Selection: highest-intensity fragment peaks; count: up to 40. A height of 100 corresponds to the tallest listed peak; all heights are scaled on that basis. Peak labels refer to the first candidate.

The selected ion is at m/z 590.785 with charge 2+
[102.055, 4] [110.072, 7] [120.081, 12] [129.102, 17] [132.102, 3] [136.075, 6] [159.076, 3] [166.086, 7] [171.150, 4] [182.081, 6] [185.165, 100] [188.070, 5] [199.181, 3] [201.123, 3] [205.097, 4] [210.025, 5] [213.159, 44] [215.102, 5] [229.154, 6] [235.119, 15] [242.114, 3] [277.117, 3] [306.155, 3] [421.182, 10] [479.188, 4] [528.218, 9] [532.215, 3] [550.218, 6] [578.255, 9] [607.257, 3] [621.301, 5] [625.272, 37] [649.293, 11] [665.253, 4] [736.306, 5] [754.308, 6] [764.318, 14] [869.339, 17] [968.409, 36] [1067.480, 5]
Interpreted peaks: a(2) = 185.165 | b(2) = 213.159 | y(5) = 625.272 | y(8) = 968.409 | y(7) = 869.339 | internal PH = 235.119 | internal PHAD = 421.182 | y(4) = 528.218 | immonium H = 110.072 | y(6) = 754.308 | y(9) = 1067.480 | y(6)-H2O = 736.306 | internal VD = 215.102 | y(1) = 205.097 | internal DEPH = 479.188 | immonium E = 102.055 | y(5)-H2O = 607.257 | internal PHA = 306.155
Peptide: LVVDEPHADW
Confidence: confident
Formula: C54H77N13O17; Matched intensity: 69%; Backbone bonds with an ion: 7 of 9; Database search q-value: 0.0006

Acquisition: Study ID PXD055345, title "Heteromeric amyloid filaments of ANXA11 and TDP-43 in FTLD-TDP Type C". The biological material was derived from Homo sapiens. The proteins were cleaved with chymotrypsin. Instrument = Q Exactive Plus; fragmentation = HCD.